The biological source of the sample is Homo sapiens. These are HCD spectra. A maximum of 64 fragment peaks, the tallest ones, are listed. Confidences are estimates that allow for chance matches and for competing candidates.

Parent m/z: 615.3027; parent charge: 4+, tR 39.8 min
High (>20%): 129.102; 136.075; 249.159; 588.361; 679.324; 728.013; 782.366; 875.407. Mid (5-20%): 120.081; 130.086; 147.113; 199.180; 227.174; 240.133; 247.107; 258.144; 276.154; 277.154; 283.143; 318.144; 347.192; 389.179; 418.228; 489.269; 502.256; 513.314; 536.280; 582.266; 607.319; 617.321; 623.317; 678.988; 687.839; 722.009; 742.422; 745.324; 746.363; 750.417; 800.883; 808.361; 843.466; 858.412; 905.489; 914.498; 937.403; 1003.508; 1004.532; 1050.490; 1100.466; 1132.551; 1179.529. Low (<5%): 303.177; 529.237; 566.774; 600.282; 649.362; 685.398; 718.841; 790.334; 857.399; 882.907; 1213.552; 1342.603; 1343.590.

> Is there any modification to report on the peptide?
No modification to report.

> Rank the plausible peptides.
LYFYRDPEEIEKEEQAAAEK - fairly confident, 90%

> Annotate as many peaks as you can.
728.01 y(18)³⁺
249.16 a(2)
136.08 Imm-Y
782.37 y(19)³⁺
875.41 y(8)
129.10 y(1)-H2O
679.32 y(12)-NH3²⁺
277.15 b(2)
582.27 FYRD internal
800.88 y(14)²⁺
678.99 y(17)³⁺
147.11 y(1)
746.36 y(7)
1003.51 y(9)
347.19 y(3)
502.26 y(9)²⁺
617.32 y(6)
258.14 y(2)-H2O
623.32 y(11)²⁺
130.09 y(1)-NH3
1132.55 y(10)
276.15 y(2)
120.08 Imm-F
418.23 y(4)
687.84 y(12)²⁺
858.41 b(6)
489.27 y(5)
857.40 y(8)-H2O
566.77 y(10)²⁺
1213.55 b(9)

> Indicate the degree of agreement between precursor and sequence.
Referenced to the computed m/z of 615.2998, the error is +4.8 ppm.

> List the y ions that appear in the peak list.
y1, y2, y3, y4, y5, y6, y7, y8, y9, y10, y11, y12, y14, y17, y18 and y19.